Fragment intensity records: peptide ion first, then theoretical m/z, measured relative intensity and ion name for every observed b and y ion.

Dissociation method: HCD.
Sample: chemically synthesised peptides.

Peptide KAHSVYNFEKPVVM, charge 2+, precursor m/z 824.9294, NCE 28
150.058  17 = y1, 200.139  10 = b2, 249.127  36 = y2, 337.198  35 = b3, 424.230  13 = b4, 445.248  100 = y4, 523.299  44 = b5, 538.762  9 = b9²⁺, 573.343  20 = y5, 602.809  8 = b10²⁺
651.336  35 = b11²⁺, 686.362  47 = b6, 700.870  93 = b12²⁺, 725.363  58 = y12²⁺, 760.882  11 = y13²⁺, 800.405  22 = b7, 947.473  30 = b8, 963.497  11 = y8, 1076.516  67 = b9, 1204.611  77 = b10
1225.629  7 = y10, 1312.661  11 = y11

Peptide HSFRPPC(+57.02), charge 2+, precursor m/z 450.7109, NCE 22
225.098  39 = b2, 276.101  2 = y2, 313.164  1 = b5²⁺, 361.690  5 = b6²⁺, 372.167  2 = b3, 373.154  12 = y3, 528.268  6 = b4, 529.255  7 = y4, 676.324  51 = y5, 763.356  100 = y6

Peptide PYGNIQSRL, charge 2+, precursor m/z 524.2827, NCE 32
132.102  1 = y1, 261.123  12 = b2, 288.203  1 = y2, 318.145  6 = b3, 375.235  7 = y3, 432.188  6 = b4, 458.735  1 = b8²⁺, 475.756  1 = y8²⁺, 503.294  18 = y4, 545.272  2 = b5
616.378  11 = y5, 673.330  1 = b6, 730.421  11 = y6, 787.442  100 = y7, 916.464  1 = b8, 950.505  70 = y8

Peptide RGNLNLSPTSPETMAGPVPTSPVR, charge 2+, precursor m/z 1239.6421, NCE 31
175.119  100 = y1, 214.130  10 = b2, 328.173  22 = b3, 371.240  42 = y3, 441.257  31 = b4, 458.272  55 = y4, 555.300  26 = b5, 656.373  67 = y6, 668.384  38 = b6, 684.349  7 = b13²⁺
755.416  72 = b7, 852.494  22 = y8, 862.425  15 = b17²⁺, 862.438  15 = y17²⁺, 909.515  49 = y9, 953.516  24 = b9, 980.552  26 = y10, 1040.548  53 = b10, 1111.593  14 = y11, 1212.641  100 = y12
1266.644  87 = b12, 1438.736  37 = y14, 1498.732  17 = b14, 1525.768  19 = y15, 1569.769  28 = b15, 1626.790  25 = b16, 1626.816  25 = y16, 1723.843  69 = b17, 1723.868  69 = y17, 1810.900  35 = y18
1822.912  51 = b18

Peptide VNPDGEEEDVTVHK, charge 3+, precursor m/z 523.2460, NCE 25
147.113  1 = y1, 214.119  19 = b2, 242.648  1 = y4²⁺, 284.172  2 = y2, 292.182  1 = y5²⁺, 311.171  1 = b3, 349.695  1 = y6²⁺, 383.240  1 = y3, 414.217  1 = y7²⁺, 426.198  1 = b4
478.738  1 = y8²⁺, 483.220  1 = b5, 484.288  2 = y4, 543.259  1 = y9²⁺, 571.770  3 = y10²⁺, 583.356  1 = y5, 612.262  1 = b6, 629.283  3 = y11²⁺, 677.810  100 = y12²⁺, 698.383  2 = y6
711.313  1 = b13²⁺, 734.831  5 = y13²⁺, 741.305  1 = b7, 827.426  1 = y7, 870.348  1 = b8, 956.468  1 = y8, 985.375  1 = b9, 1085.511  1 = y9, 1142.532  1 = y10, 1257.559  1 = y11

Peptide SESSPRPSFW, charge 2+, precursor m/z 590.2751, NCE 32
205.097  19 = y1, 217.082  46 = b2, 304.114  6 = b3, 352.166  6 = y2, 391.146  1 = b4, 395.206  2 = y6²⁺, 439.198  1 = y3, 536.250  7 = y4, 644.300  7 = b6, 692.352  3 = y5
741.353  2 = b7, 789.404  55 = y6, 828.385  6 = b8, 876.436  23 = y7, 963.468  100 = y8, 975.453  19 = b9, 1092.511  1 = y9

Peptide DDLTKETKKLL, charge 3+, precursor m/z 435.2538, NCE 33
132.102  36 = y1, 187.144  19 = y3²⁺, 231.061  53 = b2, 245.186  29 = y2, 301.715  34 = y5²⁺, 344.145  9 = b3, 366.237  1 = y6²⁺, 373.281  28 = y3, 430.284  47 = y7²⁺, 445.193  8 = b4
480.808  100 = y8²⁺, 501.376  15 = y4, 530.288  8 = b9²⁺, 537.350  57 = y9²⁺, 586.830  12 = b10²⁺, 594.864  18 = y10²⁺, 602.424  20 = y5, 702.330  7 = b6, 731.466  28 = y6, 859.561  12 = y7
931.473  2 = b8, 960.609  5 = y8

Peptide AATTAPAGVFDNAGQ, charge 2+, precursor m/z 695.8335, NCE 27
143.081  5 = b2, 147.076  63 = y1, 204.098  55 = y2, 244.129  13 = b3, 275.135  14 = y3, 345.177  14 = b4, 389.178  7 = y4, 416.214  31 = b5, 504.205  8 = y5, 513.267  2 = b6
584.304  3 = b7, 641.325  5 = b8, 651.273  46 = y6, 740.394  11 = b9, 750.342  4 = y7, 807.363  6 = y8, 878.400  2 = y9, 887.462  4 = b10, 975.453  100 = y10, 1002.489  3 = b11
1046.490  9 = y11, 1116.532  3 = b12, 1187.569  11 = b13

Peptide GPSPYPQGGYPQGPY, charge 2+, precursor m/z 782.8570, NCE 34
155.081  63 = b2, 182.081  41 = y1, 242.114  12 = b3, 279.134  100 = y2, 336.155  55 = y3, 339.166  7 = b4, 464.214  4 = y4, 502.230  17 = b5, 561.267  68 = y5, 724.330  6 = y6
727.341  9 = b7, 784.362  6 = b8, 841.384  8 = b9, 1004.447  15 = b10, 1063.484  14 = y10

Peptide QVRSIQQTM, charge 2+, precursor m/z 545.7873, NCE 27
150.058  100 = y1, 228.134  25 = b2, 251.106  73 = y2, 420.738  33 = b7²⁺, 471.262  57 = b8²⁺, 471.267  57 = b4, 584.352  30 = b5, 712.410  97 = b6, 840.469  88 = b7

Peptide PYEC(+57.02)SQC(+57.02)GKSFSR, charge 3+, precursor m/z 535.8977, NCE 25
175.119  2 = y1, 248.629  1 = y4²⁺, 261.123  22 = b2, 262.151  1 = y2, 312.677  1 = y5²⁺, 341.188  2 = y6²⁺, 390.166  8 = b3, 409.219  2 = y3, 421.203  4 = y7²⁺, 485.232  2 = y8²⁺
496.251  11 = y4, 528.748  12 = y9²⁺, 550.197  3 = b4, 555.721  1 = b9²⁺, 599.237  1 = b10²⁺, 608.763  36 = y10²⁺, 624.346  2 = y5, 637.229  1 = b5, 672.771  1 = b11²⁺, 673.285  100 = y11²⁺
681.368  5 = y6, 716.287  1 = b12²⁺, 754.816  69 = y12²⁺, 765.287  2 = b6, 841.398  4 = y7, 925.318  1 = b7, 969.457  1 = y8, 982.339  1 = b8, 1056.489  1 = y9, 1216.520  1 = y10

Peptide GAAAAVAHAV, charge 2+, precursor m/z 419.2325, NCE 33
118.086  2 = y1, 129.066  77 = b2, 189.123  4 = y2, 200.103  100 = b3, 248.648  2 = y5²⁺, 271.140  25 = b4, 284.166  3 = y6²⁺, 319.685  2 = y7²⁺, 326.182  77 = y3, 342.177  7 = b5
355.203  1 = y8²⁺, 360.693  1 = b9²⁺, 397.219  47 = y4, 441.246  1 = b6, 496.288  28 = y5, 567.325  50 = y6, 638.362  25 = y7, 649.342  1 = b8, 709.399  11 = y8, 720.379  1 = b9